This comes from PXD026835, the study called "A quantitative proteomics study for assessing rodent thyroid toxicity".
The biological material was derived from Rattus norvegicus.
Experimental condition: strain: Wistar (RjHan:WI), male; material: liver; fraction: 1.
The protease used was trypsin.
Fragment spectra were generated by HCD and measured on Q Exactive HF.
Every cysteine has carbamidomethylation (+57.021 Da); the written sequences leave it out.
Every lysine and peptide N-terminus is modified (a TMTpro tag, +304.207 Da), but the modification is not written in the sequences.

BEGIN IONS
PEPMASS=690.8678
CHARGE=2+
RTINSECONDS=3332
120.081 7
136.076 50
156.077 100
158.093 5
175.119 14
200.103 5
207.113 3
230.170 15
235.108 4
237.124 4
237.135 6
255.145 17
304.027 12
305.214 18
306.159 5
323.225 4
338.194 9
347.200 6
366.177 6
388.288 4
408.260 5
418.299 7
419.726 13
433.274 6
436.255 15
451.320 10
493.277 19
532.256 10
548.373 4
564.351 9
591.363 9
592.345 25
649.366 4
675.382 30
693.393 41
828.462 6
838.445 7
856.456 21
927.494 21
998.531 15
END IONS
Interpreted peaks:
156.077,y1 +H
255.145,y2 +V
436.255,b1 +M
493.277,b2 +G
592.345,b3 +V
693.393,b4 +T
856.456,b5 +Y
927.494,b6 +A
998.531,b7 +A
237.135,y2-H2O
366.177,y3-NH3
675.382,b4-H2O
838.445,b5-H2O
408.260,a1
564.351,a3
828.462,a5
200.103,AQ internal
207.113,YA-CO internal
235.108,YA internal
136.076,imm. Y
305.214,whole tag
Candidate: MGVTYAAQVH
Probability correct: 99%
Calculated mass: 1379.7192 Da
Mass error: +1.3 ppm
Matched intensity: 74%
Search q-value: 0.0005
Source protein: Sarcosine dehydrogenase, mitochondrial (Sardh, Q64380)
Protein positions: 894-903
Measured neutral mass: 1379.721 Da
Cleavage: one end was not made by the enzyme
Residues whose order the peaks leave open: none